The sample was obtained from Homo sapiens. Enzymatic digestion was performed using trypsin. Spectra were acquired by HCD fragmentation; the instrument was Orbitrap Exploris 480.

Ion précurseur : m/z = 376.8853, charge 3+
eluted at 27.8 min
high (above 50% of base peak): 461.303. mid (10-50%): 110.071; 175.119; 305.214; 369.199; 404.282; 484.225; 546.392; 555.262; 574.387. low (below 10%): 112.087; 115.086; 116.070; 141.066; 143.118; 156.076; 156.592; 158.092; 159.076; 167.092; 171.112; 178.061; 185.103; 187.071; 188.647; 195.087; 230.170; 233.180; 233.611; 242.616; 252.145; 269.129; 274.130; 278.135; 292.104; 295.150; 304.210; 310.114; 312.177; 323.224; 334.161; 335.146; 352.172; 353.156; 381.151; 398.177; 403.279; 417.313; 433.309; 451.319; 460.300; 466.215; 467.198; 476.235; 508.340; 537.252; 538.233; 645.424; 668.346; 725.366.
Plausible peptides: {"(+304.21)-VGIADGHR": "almost certain"}
Elemental formula: C42[13C]7H82N14[15N]2O14 | Mass error: -2.8 ppm | Share of listed intensity explained: 88% | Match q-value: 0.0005 | Protein: ATP-dependent 6-phosphofructokinase, platelet type (PFKP, Q01813) | Protein positions: 435-442 | Measured neutral mass: 1127.634 Da
Peak labels: 461.303 [b2], 369.199 [y3], 555.262 [y5], 175.119 [y1], 484.225 [y4], 404.282 [b1], 574.387 [b3], 305.214 [cleaved tag], 110.071 [imm H], 546.392 [a3], 143.118 [int GI-CO], 195.087 [int GH], 185.103 [y3++], 242.616 [y4++], 158.092 [y1-NH3], 156.592 [y2++], 312.177 [y2], 537.252 [y5-H2O], 467.198 [y4-NH3], 278.135 [y5++], 352.172 [y3-NH3], 725.366 [y7], 538.233 [y5-NH3], 466.215 [y4-H2O], 310.114 [int DGH], 167.092 [int GH-CO], 159.076 [int AD-CO], 295.150 [y2-NH3], 233.611 [y4-H2O++], 381.151 [int ADGH], 187.071 [int AD], 433.309 [a2], 269.129 [y5-H2O++], 171.112 [int GI], 112.087 [imm R-NH3], 645.424 [b4], 668.346 [y6]